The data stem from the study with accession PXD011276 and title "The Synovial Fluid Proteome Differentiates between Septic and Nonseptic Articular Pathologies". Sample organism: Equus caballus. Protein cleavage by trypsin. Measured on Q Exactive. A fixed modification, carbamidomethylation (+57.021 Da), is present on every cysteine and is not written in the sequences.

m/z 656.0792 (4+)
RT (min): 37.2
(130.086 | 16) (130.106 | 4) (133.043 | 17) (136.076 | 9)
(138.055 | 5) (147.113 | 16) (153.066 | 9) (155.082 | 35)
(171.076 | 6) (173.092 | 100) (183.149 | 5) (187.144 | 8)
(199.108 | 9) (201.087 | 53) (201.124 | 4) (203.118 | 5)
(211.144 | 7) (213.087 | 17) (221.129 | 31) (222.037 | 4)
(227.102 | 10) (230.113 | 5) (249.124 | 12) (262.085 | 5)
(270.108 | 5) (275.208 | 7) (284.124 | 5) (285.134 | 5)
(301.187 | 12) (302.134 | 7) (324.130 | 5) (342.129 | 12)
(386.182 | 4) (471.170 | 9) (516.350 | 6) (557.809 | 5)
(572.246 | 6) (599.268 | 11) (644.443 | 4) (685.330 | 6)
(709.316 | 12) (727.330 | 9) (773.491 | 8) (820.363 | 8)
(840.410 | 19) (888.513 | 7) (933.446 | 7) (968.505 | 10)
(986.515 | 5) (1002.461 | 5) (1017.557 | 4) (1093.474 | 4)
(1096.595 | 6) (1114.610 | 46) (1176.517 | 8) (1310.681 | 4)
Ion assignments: y1-NH3 at 130.086, immonium C(cam) at 133.043, y1 at 147.113, a2 at 173.092, int. LP-CO at 183.149, int. PE-CO at 199.108, b2 at 201.087, int. LP at 211.144, int. TF-CO at 221.129, int. PE at 227.102, int. TF at 249.124, int. CT at 262.085, y2 at 275.208, b3-H2O at 284.124, int. FH at 285.134, b3 at 302.134, int. HAD at 324.130, int. PED at 342.129, int. TFH at 386.182, int. PEDE at 471.170, y4 at 516.350, y9++ at 557.809, int. PEDEK at 599.268, y5 at 644.443, int. PEDEKQ at 727.330, y6 at 773.491, y7 at 888.513, y8 at 1017.557, y9-H2O at 1096.595, y9 at 1114.610
Possible peptides:
1. AETFTFHADICTLPEDEKQIKK | good
Monoisotopic mass: 2620.2843 Da
Precursor mass error: +1.3 ppm
Backbone bonds with an ion: 10 of 21
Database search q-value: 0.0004
Source protein: Albumin (ALB, P35747)
Protein's organism: Equus caballus
Order taken from the database: A1-E2, F4-L13, Q19-I20